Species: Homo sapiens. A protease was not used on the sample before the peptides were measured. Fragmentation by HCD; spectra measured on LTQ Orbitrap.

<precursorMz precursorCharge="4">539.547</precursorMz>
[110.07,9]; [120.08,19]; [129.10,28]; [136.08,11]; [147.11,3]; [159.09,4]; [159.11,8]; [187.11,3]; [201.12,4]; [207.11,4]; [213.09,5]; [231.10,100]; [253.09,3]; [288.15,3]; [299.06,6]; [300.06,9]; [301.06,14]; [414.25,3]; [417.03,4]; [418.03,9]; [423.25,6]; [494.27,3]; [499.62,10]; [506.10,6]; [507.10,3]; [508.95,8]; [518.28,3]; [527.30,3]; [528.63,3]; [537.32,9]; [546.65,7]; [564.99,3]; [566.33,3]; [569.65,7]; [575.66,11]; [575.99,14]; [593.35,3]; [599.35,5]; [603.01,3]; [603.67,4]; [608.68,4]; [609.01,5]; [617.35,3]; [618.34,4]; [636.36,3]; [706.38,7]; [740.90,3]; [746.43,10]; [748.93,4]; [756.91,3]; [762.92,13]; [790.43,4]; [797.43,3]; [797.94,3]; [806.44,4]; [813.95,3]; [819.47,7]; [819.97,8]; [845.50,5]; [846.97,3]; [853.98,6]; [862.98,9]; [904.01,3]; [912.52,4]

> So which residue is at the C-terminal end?
D, aspartate.

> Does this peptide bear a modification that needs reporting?
No reportable modification.

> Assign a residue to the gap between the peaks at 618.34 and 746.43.
Between the peaks lies a gap of 128.09, matching lysine (K), for which the residue mass is 128.09.

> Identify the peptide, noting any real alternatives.
FSNRIKVWKDHLISVTPD, firm, 99%

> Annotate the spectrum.
231.10 -> y2 | 904.01 -> y15(2+) | 603.01 -> y15(3+) | 618.34 -> b5 | 746.43 -> b6 | 845.50 -> b7 | 423.25 -> b7(2+) | 706.38 -> b11(2+) | 762.92 -> b12(2+) | 508.95 -> b12(3+) | 819.47 -> b13(2+) | 546.65 -> b13(3+) | 862.98 -> b14(2+) | 575.66 -> b14(3+) | 912.52 -> b15(2+) | 608.68 -> b15(3+) | 213.09 -> y2-H2O | 414.25 -> b7-H2O(2+) | 853.98 -> b14-H2O(2+) | 207.11 -> a2 | 159.11 -> int. SV-CO | 187.11 -> int. SV | 201.12 -> int. IS | 253.09 -> int. DH | 288.15 -> int. SVT | 494.27 -> int. KDHL | 110.07 -> imm. H | 120.08 -> imm. F | 159.09 -> imm. W | 575.99 -> b14(3+) 13C | 609.01 -> b15(3+) 13C | 819.97 -> b13(2+) 13C

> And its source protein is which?
Inter-alpha-trypsin inhibitor heavy chain H5 (ITIH5, Q86UX2), residues 336 to 353.

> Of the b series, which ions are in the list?
b5, b6, b7, b11, b12, b13, b14 and b15.

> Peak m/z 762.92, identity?
Ion: b12(2+). m/z: 762.92. Corresponds to the first 12 residues (FSNRIKVWKDHL), charge 2+.